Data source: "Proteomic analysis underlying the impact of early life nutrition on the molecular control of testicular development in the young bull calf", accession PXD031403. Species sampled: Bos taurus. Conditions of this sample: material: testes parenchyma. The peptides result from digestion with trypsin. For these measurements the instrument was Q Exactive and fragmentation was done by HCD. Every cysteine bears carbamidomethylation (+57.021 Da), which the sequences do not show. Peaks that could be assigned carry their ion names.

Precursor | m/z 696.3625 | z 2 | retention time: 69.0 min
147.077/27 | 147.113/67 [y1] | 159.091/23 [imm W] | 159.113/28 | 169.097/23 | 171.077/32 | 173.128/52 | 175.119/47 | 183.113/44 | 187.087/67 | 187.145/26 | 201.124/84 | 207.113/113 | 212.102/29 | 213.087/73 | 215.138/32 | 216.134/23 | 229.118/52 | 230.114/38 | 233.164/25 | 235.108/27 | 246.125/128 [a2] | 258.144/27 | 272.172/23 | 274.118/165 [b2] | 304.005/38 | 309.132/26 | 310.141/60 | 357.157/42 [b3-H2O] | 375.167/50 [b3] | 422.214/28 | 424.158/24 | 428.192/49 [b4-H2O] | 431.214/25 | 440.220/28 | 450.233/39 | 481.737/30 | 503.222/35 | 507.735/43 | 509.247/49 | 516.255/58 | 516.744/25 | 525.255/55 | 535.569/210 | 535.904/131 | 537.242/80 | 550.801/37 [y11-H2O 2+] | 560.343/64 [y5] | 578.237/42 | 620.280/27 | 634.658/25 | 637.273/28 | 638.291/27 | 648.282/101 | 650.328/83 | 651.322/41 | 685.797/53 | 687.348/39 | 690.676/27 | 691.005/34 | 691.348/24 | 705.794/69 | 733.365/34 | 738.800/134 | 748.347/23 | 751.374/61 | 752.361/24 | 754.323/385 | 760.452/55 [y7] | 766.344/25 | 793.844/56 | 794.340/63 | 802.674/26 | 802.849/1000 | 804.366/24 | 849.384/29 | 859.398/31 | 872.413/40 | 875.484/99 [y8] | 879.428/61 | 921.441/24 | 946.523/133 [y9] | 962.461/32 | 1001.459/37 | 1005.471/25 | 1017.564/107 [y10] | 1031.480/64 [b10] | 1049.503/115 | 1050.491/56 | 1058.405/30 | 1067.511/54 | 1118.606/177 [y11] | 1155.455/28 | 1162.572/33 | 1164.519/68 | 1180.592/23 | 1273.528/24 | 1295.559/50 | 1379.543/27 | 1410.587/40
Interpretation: SWTAADTVAQITK
Estimated probability: 85%
Modified residues: none; Error: +0.9 ppm; Bond coverage: 8 of 12; Neutral mass: 1390.710 Da